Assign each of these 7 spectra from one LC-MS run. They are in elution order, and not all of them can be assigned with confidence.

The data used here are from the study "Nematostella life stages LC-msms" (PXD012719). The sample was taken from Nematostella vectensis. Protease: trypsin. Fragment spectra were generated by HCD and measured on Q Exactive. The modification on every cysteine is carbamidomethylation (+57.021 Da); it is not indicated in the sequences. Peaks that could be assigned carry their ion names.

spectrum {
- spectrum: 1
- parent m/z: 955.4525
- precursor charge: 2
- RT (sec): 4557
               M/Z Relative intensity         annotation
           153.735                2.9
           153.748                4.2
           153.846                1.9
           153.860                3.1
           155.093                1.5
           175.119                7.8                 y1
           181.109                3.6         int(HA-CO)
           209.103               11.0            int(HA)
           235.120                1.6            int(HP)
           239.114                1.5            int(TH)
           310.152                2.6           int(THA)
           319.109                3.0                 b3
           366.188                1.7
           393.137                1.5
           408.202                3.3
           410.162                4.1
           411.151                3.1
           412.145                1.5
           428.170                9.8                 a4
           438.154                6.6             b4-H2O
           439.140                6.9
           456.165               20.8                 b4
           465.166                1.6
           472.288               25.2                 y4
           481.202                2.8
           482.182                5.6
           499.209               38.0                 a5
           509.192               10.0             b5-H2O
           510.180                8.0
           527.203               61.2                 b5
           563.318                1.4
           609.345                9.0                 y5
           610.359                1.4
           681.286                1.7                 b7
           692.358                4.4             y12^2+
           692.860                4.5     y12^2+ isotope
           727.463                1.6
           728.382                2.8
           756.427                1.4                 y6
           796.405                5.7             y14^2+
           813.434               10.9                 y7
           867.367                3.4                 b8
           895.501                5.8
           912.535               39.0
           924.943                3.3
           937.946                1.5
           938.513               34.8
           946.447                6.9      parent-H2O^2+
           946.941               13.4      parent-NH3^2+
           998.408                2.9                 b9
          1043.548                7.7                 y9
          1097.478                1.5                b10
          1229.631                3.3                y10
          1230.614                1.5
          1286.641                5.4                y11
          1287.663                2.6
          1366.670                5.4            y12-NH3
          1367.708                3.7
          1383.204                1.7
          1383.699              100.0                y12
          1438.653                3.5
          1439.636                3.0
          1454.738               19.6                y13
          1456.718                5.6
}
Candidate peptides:
* CGTHAPGWMVGFHPSLR (75%)
Neutral mass: 1908.890 Da

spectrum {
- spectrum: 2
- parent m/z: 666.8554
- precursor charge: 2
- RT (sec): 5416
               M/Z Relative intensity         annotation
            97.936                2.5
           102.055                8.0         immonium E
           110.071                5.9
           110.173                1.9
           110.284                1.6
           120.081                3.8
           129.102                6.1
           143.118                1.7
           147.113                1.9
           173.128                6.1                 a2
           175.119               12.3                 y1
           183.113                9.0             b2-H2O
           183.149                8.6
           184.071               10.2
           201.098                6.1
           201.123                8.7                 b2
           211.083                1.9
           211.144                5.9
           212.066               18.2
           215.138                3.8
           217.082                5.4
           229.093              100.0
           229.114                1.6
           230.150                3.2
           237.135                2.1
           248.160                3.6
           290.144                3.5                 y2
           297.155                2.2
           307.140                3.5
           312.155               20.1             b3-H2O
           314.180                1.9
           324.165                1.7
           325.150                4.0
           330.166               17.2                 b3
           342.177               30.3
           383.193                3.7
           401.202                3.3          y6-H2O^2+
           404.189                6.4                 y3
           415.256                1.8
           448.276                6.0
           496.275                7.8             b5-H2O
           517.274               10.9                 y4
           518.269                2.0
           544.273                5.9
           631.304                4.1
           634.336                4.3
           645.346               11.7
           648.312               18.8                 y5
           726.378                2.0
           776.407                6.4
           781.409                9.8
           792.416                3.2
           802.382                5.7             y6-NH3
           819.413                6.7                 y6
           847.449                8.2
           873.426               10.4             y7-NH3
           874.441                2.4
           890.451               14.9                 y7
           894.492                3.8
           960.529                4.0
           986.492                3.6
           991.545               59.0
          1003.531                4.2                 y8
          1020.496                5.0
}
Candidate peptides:
* LSEIAK[+43.0058]MLNDR (90%)
Calculated mass: 1331.6867 Da | Precursor mass error: +7.1 ppm | Cleavages seen: 9 of 10 | Source protein: Vitellogenin (NEMVEDRAFT_v1g205229, A7S177) | Residues: 543-553 | Neutral mass: 1331.696 Da

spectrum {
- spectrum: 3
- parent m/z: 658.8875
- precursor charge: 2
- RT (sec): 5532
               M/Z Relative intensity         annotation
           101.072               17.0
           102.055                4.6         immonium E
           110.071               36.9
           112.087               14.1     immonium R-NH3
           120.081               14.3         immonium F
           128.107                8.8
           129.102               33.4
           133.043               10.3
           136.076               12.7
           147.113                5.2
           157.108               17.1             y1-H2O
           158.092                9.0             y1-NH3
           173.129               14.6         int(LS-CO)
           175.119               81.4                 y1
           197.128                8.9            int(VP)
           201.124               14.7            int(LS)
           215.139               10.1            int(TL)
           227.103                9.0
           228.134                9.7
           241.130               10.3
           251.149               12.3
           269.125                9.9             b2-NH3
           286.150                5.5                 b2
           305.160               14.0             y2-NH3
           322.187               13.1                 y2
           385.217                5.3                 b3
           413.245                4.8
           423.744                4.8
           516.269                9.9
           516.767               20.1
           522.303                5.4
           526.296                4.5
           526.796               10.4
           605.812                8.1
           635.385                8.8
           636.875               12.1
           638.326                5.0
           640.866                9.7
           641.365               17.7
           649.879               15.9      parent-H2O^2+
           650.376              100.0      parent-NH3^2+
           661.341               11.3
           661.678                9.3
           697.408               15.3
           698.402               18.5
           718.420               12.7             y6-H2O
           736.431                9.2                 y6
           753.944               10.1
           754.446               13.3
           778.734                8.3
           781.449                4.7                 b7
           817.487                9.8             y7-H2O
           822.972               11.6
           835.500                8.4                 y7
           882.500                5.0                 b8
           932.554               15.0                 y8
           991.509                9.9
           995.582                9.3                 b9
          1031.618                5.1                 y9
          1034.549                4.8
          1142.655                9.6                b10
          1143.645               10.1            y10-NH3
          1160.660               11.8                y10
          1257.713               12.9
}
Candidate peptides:
* REVPVLSTLFR (99%)
Calculated mass: 1315.7612 Da | Precursor mass error: -0.6 ppm | Cleavages seen: 9 of 10 | Source protein: Vitellogenin (NEMVEDRAFT_v1g205229, A7S177) | Residues: 1093-1103 | Neutral mass: 1315.760 Da

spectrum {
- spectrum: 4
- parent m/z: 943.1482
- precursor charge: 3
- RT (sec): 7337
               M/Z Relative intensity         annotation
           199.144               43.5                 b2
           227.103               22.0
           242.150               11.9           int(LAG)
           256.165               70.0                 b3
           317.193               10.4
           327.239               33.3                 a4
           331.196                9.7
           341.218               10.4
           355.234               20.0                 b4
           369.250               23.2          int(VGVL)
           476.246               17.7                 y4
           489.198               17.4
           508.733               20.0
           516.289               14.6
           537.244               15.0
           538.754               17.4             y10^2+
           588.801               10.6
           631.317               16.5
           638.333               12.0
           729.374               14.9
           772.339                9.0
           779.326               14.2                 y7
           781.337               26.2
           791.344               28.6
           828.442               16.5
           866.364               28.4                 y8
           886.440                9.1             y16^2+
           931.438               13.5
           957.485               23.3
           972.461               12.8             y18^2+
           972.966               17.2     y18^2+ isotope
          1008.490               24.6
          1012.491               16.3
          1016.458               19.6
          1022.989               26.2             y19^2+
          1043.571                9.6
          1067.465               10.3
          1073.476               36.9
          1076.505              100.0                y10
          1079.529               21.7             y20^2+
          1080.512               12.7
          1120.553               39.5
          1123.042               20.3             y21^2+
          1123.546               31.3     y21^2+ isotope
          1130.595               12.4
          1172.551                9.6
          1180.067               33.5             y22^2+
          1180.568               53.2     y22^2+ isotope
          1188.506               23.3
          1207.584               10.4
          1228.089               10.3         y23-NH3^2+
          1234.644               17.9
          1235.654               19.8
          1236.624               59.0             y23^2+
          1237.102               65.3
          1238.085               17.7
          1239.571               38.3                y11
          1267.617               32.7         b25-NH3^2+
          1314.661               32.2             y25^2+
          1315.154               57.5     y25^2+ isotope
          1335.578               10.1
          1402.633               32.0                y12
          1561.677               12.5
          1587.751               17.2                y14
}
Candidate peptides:
* VVGVLNSLTGDLAGKYYPLSGMDEATR at M+1 (55%)
* VVGVLN[+0.9840]SLTGDLAGKYYPLSGMDEATR (35%)
Neutral mass: 2826.423 Da (M+1 peak)

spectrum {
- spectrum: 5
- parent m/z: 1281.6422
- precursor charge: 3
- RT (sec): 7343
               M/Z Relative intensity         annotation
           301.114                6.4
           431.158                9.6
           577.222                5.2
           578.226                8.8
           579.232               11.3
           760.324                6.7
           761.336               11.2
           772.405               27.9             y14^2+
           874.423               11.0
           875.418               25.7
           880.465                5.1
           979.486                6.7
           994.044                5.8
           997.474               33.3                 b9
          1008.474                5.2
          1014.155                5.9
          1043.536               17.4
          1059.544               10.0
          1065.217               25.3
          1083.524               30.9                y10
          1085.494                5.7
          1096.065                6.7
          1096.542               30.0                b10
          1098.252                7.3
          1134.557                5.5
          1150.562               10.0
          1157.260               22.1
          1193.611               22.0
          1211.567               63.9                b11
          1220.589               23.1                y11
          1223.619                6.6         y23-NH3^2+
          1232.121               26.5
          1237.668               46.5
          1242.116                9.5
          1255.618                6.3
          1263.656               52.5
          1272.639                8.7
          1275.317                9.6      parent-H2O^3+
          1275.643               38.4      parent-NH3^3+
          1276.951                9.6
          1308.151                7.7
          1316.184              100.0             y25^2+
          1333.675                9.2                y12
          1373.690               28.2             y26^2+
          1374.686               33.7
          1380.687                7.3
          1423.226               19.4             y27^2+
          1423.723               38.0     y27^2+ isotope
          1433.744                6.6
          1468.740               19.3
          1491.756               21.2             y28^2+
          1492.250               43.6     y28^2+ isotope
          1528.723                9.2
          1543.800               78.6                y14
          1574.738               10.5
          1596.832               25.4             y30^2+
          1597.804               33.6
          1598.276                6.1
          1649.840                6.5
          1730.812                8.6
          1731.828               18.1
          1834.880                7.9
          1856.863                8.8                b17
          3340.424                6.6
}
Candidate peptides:
* LSGDYNPLHVDPAFAQMGGLSKPILHGLCSLGYSAR at M+1 (90%)
Calculated mass: 3840.9080 Da | Cleavages seen: 10 of 35 | Source protein: Peroxisomal multifunctional enzyme type 2 (NEMVEDRAFT_v1g217427, A7STV7) | Residues: 499-534 | Neutral mass: 3841.905 Da (M+1 peak)

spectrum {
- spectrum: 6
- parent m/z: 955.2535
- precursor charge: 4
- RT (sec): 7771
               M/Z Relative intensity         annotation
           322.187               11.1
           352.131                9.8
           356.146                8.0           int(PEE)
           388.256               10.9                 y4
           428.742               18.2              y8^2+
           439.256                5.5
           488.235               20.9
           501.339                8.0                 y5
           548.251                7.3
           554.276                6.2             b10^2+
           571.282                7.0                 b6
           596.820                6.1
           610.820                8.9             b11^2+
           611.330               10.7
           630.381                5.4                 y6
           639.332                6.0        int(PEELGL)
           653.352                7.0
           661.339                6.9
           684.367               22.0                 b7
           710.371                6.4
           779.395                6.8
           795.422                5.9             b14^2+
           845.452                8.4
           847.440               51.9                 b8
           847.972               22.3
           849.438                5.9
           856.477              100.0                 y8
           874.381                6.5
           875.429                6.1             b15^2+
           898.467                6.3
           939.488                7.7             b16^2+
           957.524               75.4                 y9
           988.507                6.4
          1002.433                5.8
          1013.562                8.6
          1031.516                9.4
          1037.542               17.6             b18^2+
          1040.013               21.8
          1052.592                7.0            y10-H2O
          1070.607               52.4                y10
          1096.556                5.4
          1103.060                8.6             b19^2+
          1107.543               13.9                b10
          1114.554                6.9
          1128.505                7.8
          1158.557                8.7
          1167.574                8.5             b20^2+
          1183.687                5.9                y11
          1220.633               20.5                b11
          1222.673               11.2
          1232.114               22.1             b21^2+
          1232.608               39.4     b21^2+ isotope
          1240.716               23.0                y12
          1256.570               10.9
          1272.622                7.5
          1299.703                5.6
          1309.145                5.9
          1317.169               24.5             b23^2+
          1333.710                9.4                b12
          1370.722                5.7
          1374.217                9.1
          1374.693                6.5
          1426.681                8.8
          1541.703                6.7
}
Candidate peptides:
* AAGNKEIYPYILQQCKPVMEELGILTPEELGLAK at M+2 (99%)
Calculated mass: 3814.9889 Da | Cleavages seen: 21 of 33 | Source protein: Cytochrome c oxidase subunit 5A, mitochondrial (NEMVEDRAFT_v1g175253, A7SX99) | Residues: 77-110 | Neutral mass: 3816.985 Da (M+2 peak)

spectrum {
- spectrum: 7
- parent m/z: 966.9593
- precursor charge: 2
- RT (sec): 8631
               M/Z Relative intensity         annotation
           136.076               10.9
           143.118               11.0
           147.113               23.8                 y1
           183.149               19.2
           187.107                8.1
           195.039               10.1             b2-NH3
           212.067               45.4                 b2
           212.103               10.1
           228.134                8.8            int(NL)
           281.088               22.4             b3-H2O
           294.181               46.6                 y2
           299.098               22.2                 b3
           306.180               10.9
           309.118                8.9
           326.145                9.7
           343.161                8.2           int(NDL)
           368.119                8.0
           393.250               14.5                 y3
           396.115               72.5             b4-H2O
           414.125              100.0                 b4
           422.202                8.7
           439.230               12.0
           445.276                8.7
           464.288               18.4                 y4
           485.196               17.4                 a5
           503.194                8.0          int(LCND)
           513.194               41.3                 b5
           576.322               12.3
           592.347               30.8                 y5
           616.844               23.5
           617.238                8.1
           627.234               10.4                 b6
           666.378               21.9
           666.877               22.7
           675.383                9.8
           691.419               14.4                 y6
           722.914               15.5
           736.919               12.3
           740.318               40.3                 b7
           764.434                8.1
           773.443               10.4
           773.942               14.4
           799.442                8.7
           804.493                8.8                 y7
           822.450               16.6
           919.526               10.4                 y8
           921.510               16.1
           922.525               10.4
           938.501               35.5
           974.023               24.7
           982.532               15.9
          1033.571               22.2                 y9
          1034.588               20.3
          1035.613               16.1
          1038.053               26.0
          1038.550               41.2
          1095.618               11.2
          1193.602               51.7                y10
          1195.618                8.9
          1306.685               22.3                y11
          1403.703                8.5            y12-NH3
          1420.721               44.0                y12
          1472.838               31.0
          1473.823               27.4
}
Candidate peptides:
* N[-17.0265]NSDVNLCNDLVQAVFK (35%)
* NN[-17.0265]SDVNLCNDLVQAVFK (35%)
Neutral mass: 1931.904 Da